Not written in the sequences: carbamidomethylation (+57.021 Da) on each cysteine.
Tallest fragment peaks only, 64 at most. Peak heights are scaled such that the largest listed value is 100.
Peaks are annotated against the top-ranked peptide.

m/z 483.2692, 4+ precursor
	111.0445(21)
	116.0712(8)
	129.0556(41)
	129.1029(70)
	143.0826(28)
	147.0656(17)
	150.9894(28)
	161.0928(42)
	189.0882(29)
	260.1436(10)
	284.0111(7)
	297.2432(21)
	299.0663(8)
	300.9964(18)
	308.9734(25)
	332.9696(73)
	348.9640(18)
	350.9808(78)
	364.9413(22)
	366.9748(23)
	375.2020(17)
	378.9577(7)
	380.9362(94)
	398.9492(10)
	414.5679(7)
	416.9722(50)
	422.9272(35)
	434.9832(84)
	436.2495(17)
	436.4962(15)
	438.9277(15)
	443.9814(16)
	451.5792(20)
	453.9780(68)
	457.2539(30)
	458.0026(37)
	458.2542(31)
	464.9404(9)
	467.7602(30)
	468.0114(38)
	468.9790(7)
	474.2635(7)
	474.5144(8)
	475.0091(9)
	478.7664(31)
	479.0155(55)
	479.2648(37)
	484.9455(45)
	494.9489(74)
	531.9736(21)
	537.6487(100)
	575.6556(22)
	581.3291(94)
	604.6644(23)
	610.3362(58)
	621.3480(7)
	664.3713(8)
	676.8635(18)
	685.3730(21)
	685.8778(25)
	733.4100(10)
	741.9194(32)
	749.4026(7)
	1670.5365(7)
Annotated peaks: 537.65 y_13 3+; 581.33 y_14 3+; 494.95 y_12 3+; 610.34 y_15 3+; 479.02 precursor-NH3 4+; 161.09 a_2; 479.26 precursor-NH3 4+ 13C; 458.00 y_15 4+; 741.92 y_12 2+; 478.77 precursor-H2O 4+; 458.25 y_15 4+ 13C; 457.25 y_11 3+; 189.09 b_2; 685.88 y_11 2+ 13C; 685.37 y_11 2+; 676.86 y_11-NH3 2+; 436.25 y_14 4+; 436.50 y_14 4+ 13C; 733.41 y_12-NH3 2+; 414.57 y_10 3+; 621.35 y_10 2+
Suggested sequence: TSMKIQQNQSIRRPSR - probable, 90%
Mods: none; Formula: C78H140N30O25S; Precursor error: +7.8 ppm; Intensity explained: 40%; Taxon: Homo sapiens

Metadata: The biological source of the sample is Homo sapiens. Digestion was done with trypsin. Peptides were fragmented with HCD.